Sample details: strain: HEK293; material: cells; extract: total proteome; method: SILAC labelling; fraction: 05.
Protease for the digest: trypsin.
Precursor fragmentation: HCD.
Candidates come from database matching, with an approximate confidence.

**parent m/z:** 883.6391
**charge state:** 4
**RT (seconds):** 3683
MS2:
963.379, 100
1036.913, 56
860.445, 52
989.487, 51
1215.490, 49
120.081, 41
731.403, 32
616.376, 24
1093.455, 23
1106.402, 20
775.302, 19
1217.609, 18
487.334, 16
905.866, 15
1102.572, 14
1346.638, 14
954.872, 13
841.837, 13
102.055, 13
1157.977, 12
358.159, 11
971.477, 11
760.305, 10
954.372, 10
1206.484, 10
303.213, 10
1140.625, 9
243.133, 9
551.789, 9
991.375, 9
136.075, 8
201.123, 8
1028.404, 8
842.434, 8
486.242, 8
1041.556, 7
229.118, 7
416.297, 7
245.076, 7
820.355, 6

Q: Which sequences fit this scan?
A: ERENMDTDDERQYQDFLEDLEEDEAIRK (confidence 0.98)

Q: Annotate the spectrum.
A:
| m/z | ion |
|---|---|
| 102.06 | a1 |
| 120.08 | F immonium |
| 136.08 | Y immonium |
| 201.12 | internal DL-CO |
| 229.12 | internal DL |
| 243.13 | internal LE |
| 245.08 | internal DE |
| 303.21 | y2 |
| 358.16 | internal LED |
| 416.30 | y3 |
| 486.24 | y8-H2O++ |
| 487.33 | y4 |
| 551.79 | y9++ |
| 616.38 | y5 |
| 731.40 | y6 |
| 760.31 | b12++ |
| 775.30 | b6 |
| 841.84 | b13++ |
| 842.43 | y7-H2O |
| 860.45 | y7 |
| 905.87 | b14++ |
| 954.37 | b15-H2O++ |
| 954.87 | b15-NH3++ |
| 963.38 | b15++ |
| 971.48 | y8-H2O |
| 989.49 | y8 |
| 991.38 | b8 |
| 1028.40 | b16-NH3++ |
| 1036.91 | b16++ |
| 1093.46 | b17++ |
| 1102.57 | y9 |
| 1106.40 | b9 |
| 1157.98 | b18++ |
| 1206.48 | b19-H2O++ |
| 1215.49 | b19++ |
| 1346.64 | y11 |

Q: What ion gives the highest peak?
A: m/z 963.379 = b15++; the first 15 residues (ERENMDTDDERQYQD), charge 2+.

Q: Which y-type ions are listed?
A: y2, y3, y4, y5, y6, y7, y8, y9 and y11.